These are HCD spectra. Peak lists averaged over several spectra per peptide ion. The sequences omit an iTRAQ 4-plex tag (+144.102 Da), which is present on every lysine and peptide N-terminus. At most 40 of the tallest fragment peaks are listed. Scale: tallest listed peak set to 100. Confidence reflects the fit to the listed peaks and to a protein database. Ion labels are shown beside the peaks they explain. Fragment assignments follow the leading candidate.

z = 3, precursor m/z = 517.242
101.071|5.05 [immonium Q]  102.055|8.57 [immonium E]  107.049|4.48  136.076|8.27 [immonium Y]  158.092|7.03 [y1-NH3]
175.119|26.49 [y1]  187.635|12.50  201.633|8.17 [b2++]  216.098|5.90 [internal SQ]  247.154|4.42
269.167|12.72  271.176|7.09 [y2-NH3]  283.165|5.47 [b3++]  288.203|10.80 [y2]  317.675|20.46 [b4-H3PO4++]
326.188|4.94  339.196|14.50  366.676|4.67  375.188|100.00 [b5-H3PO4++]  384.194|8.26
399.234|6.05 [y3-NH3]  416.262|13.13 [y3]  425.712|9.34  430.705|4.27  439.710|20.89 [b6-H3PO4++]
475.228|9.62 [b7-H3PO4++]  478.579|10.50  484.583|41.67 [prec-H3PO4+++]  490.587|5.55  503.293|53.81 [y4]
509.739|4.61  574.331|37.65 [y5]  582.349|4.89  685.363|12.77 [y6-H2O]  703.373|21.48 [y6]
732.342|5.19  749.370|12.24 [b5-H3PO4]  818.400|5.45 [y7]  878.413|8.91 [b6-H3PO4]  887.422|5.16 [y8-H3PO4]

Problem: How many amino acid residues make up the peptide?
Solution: 11 amino acid residues.

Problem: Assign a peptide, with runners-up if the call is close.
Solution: RTYS[Phospho]DEASQLR
Certainty: 98%

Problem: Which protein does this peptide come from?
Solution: Rab11 family-interacting protein 5 (Rab11fip5, Q8R361), residues 304 to 314.